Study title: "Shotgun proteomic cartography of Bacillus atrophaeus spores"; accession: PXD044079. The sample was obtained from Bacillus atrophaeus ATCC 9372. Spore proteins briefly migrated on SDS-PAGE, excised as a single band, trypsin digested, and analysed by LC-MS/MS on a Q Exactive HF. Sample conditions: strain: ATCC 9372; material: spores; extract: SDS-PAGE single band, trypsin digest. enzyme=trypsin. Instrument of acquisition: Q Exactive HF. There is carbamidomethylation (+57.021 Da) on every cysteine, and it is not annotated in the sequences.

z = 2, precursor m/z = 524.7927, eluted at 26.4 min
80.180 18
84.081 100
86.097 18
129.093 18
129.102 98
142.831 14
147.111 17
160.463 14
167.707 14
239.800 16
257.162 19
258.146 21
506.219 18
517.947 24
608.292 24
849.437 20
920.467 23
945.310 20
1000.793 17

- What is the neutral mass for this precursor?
  It comes to 1047.571 Da, via (m/z − 1.00728) × 2.

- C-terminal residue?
  Lysine, i.e. K.

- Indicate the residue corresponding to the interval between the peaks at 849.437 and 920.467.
  The residue matching the gap of 71.030 is alanine (A), residue mass 71.037.

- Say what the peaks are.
  84.081  Imm-K-NH3
86.097  Imm-L/I
129.102  y1-H2O
147.111  y1
257.162  y2-H2O
258.146  y2-NH3
608.292  y5
849.437  y7
920.467  y8

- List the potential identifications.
  1. KALQFGEQK (very strong)

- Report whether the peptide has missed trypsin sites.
  1, C-terminal to K1.

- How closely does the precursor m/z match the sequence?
  Since the calculated m/z is 524.7929, the error works out to -0.4 ppm.

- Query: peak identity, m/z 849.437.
  The ion y7 accounts for m/z 849.437: the last 7 residues (LQFGEQK), charge 1+.